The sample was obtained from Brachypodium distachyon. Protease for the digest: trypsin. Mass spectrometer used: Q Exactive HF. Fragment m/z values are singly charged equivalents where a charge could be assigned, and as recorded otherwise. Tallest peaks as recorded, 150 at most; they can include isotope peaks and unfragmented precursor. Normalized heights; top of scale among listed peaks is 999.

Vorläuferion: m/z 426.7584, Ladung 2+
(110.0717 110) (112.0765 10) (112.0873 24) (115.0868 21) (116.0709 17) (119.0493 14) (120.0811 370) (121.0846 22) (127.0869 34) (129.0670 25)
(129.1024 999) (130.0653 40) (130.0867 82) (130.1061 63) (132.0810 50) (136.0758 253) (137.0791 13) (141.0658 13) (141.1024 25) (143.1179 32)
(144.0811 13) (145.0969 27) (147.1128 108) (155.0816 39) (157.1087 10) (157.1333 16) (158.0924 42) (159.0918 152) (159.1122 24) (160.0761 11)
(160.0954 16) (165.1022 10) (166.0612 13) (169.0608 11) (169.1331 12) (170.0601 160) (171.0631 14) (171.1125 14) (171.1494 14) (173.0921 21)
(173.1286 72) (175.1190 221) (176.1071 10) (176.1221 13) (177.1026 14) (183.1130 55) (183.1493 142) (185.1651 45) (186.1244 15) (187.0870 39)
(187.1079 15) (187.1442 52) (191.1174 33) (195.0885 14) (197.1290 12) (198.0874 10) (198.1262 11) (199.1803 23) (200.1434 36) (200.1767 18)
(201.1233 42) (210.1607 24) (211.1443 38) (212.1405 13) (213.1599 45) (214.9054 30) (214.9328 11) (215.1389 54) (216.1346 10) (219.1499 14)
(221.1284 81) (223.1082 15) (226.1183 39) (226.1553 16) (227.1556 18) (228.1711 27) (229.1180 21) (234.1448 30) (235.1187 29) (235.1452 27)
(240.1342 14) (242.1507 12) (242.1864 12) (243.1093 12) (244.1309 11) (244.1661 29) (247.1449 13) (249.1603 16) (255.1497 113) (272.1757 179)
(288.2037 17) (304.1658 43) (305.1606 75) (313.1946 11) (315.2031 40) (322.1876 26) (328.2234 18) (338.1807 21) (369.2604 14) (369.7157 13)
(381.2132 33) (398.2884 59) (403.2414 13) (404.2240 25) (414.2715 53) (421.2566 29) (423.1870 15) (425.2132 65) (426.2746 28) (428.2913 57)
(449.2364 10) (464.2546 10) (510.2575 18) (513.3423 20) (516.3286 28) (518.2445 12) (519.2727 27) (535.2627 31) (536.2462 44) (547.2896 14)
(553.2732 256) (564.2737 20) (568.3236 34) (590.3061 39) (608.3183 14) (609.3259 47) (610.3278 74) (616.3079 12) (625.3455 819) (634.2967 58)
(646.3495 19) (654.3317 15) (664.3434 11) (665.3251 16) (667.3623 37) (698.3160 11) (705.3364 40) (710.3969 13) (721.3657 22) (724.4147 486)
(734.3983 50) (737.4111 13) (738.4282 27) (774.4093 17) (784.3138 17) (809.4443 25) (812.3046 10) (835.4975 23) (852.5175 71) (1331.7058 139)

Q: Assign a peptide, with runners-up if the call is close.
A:
- KVGFVFR 99%

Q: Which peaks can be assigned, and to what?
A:
112.0873	R-NH3 immonium
120.0811	F immonium
121.0846	F immonium M+1
157.1087	y1-H2O
158.0924	y1-NH3
175.1190	y1
176.1221	y1 M+1
200.1767	a2
210.1607	b2-H2O
211.1443	b2-NH3
228.1711	b2
304.1658	internal VGF
305.1606	y2-NH3
322.1876	y2
421.2566	y3
568.3236	y4
608.3183	y5-NH3
625.3455	y5
724.4147	y6

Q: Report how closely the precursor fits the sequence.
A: Using the theoretical m/z of 426.7582, one obtains an error of +0.6 ppm.

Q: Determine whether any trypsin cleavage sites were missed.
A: missed=1; after K1.

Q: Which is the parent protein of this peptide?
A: Ribulose bisphosphate carboxylase small subunit, chloroplastic (LOC100825888, I1IWH6), residues 94 to 100; number of other genes with the same peptide: 4.

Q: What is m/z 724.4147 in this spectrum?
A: m/z 724.4147 = y6; the last 6 residues (VGFVFR), charge 1+.